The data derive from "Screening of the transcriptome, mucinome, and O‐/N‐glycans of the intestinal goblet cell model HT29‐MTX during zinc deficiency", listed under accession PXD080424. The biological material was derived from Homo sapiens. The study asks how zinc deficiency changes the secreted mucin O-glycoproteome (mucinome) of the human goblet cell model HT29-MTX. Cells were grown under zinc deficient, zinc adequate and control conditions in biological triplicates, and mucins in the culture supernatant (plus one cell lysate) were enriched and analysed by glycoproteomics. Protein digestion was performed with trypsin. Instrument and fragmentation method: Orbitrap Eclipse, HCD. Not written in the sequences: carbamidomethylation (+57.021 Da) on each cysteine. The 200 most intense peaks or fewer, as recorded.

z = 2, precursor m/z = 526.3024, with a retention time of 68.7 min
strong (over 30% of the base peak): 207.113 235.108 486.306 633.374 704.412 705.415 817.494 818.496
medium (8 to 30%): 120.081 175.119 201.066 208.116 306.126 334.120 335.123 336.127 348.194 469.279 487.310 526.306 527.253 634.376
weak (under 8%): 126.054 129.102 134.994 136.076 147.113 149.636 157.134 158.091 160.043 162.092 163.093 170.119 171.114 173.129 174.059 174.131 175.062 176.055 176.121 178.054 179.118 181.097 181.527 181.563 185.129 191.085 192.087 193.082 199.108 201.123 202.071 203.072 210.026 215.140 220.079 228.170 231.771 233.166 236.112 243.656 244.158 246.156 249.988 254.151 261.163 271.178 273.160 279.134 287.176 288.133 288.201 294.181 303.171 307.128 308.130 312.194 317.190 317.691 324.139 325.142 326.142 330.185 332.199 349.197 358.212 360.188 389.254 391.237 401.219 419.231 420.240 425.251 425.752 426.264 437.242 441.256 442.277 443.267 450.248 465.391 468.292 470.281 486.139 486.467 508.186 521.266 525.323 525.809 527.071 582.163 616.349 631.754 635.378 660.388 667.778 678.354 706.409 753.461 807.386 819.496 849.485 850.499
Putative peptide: SFLAFPTLR (very strong, 99%)
PTMs: none; Formula: C51H78N12O12; Mass error: +3.8 ppm; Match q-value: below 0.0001; Source protein: Agrin (AGRN, O00468); Observed mass: 1050.590 Da
Peak labels: imm F at 120.08, int(LA-CO) at 157.13, y1-NH3 at 158.09, int(PT-CO) at 171.11, y1 at 175.12, y1 13C at 176.12, int(PT-H2O) at 181.10, int(LA) at 185.13, int(PT) at 199.11, a2 at 207.11, a2 13C at 208.12, int(TL) at 215.14, b2 at 235.11, b2 13C at 236.11, y4^2 at 243.66, y4^2 13C at 244.16, y2-NH3 at 271.18, y2 at 288.20, int(PTL-H2O) at 294.18, int(PTL) at 312.19, y5^2 at 317.19, y5^2 13C at 317.69, b3-H2O at 330.19, int(FLA) at 332.20, b3 at 348.19, b3 13C at 349.20, y3 at 389.25, a4 at 391.24, b4-H2O at 401.22, b4 at 419.23, y4-H2O at 468.29, y4-NH3 at 469.28, y4-NH3 13C at 470.28, y4 at 486.31, y4 13C at 487.31, y5-NH3 at 616.35, y5 at 633.37, y5 13C at 634.38, y5 13C2 at 635.38, y6 at 704.41, y6 13C at 705.42, y7 at 817.49, y7 13C at 818.50, y7 13C2 at 819.50